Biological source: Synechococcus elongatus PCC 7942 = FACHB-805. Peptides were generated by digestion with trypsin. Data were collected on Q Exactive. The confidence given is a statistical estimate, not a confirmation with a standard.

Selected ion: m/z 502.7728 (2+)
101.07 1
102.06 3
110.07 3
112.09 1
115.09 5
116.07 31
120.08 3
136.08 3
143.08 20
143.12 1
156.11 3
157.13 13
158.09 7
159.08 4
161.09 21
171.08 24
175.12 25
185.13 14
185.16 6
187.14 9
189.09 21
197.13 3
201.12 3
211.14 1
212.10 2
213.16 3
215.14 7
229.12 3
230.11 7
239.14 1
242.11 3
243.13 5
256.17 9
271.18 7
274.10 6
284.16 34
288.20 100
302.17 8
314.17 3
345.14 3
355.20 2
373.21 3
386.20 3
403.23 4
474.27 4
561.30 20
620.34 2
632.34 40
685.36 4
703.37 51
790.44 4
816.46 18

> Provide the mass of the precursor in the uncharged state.
1003.531 Da, which is the difference m/z − 1.00728 multiplied by 2.

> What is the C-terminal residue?
R (arginine).

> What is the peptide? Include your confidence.
  STLAASADLR, confident

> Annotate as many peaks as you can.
[(175.12, "y1"), (288.20, "y2"), (403.23, "y3"), (474.27, "y4"), (561.30, "y5"), (632.34, "y6"), (703.37, "y7"), (816.46, "y8"), (189.09, "b2"), (302.17, "b3"), (373.21, "b4"), (158.09, "y1-NH3"), (271.18, "y2-NH3"), (386.20, "y3-NH3"), (685.36, "y7-H2O"), (171.08, "b2-H2O"), (284.16, "b3-H2O"), (355.20, "b4-H2O"), (161.09, "a2"), (115.09, "internal AA-CO"), (143.08, "internal AA"), (157.13, "internal LA-CO"), (159.08, "internal AS"), (185.13, "internal LA"), (187.14, "internal TL-CO"), (197.13, "internal TL-H2O"), (201.12, "internal DL-CO"), (212.10, "internal AAS-H2O"), (215.14, "internal TL"), (229.12, "internal DL"), (230.11, "internal AAS"), (256.17, "internal LAA"), (274.10, "internal SAD"), (345.14, "internal ASAD"), (112.09, "Imm-R-NH3")]

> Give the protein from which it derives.
ATP synthase subunit delta (atpH, Q31RF2), residues 37 to 46.

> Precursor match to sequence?
Since the calculated m/z is 502.7722, the error works out to +1.2 ppm.

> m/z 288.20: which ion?
Ion y2 is the peak at m/z 288.20: the last 2 residues (LR), charge 1+.